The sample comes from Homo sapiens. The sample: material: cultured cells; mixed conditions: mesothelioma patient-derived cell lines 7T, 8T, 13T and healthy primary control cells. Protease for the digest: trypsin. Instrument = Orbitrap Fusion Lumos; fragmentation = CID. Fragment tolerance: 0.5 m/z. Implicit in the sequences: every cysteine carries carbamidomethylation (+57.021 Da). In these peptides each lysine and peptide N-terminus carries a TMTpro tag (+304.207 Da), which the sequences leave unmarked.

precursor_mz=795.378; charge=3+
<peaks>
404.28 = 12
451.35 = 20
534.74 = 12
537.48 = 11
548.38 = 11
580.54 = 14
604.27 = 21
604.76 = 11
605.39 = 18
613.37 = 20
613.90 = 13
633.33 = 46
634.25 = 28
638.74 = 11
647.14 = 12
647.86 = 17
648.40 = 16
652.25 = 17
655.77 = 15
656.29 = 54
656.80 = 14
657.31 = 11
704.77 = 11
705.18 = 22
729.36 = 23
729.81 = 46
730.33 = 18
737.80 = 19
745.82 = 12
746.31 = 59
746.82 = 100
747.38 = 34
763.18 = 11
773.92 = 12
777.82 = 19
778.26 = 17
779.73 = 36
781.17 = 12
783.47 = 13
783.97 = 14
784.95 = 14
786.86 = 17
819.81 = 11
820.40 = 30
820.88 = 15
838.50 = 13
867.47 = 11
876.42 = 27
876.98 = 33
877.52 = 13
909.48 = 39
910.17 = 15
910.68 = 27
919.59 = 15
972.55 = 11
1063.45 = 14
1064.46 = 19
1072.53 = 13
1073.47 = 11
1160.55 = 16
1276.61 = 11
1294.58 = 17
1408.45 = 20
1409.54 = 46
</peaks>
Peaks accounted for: y9++ at 580.54, b8++ at 613.37, y5 at 633.33, b9-H2O++ at 647.86, y6-NH3 or b10-H2O++ at 729.36, y6 at 746.31, y13++ at 773.92, b11++ at 819.81, b4 at 838.50, b12-H2O++ at 867.47, b12++ at 876.42, y7 at 909.48, y8 at 1072.53
Top candidate: EYQLNDSASYYLN[+0.9840]DLDR (40%); none of these (60%)
Precursor neutral mass: 2383.112 Da